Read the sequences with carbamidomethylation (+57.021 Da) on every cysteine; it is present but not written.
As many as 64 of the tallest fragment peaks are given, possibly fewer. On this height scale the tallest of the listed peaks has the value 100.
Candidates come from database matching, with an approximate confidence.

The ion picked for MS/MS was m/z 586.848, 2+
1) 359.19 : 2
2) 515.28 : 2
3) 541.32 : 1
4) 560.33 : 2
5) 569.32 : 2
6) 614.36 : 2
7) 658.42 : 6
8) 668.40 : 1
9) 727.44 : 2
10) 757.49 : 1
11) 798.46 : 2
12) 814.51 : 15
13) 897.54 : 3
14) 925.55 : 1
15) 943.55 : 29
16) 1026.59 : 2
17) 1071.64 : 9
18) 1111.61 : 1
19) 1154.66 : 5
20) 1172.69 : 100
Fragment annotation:
- y6, 658.42
- y7 +V, 757.49
- y8 +G, 814.51
- y9 +E, 943.55
- y10 +K, 1071.64
- b3 +TKE, 359.19
- b5 +GV, 515.28
- b6 +V, 614.36
- b7 +L, 727.44
- b8 +A, 798.46
- b9 +V, 897.54
- b10 +E, 1026.59
- y9-H2O, 925.55
- parent, 1172.69
Putative peptide: TKEGVVLAVEK
P(correct): 99%
Runners-up: n/a
Elemental formula: C52H93N13O17
Monoisotopic mass: 1171.6812 Da
Share of listed intensity explained: 94%
Backbone bonds with an ion: 10 of 10
Protein: Proteasome subunit alpha type (AM587_10011840, W2G0V2)
Position in protein: 42-52
Organism: Phytophthora nicotianae
Observed mass: 1171.681 Da

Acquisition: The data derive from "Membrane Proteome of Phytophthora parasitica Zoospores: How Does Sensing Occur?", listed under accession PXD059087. The biological material was derived from Phytophthora nicotianae. The sample: material: zoospore flagella membrane fraction; time: zoospore stage; medium: V8 liquid medium, then 2% water agar for 7 days, zoospores released in water; extract: membrane-enriched (Mem-PER), SDS-PAGE gel band in-gel tryptic digest. Digestion enzyme: trypsin. Instrument | timsTOF Pro.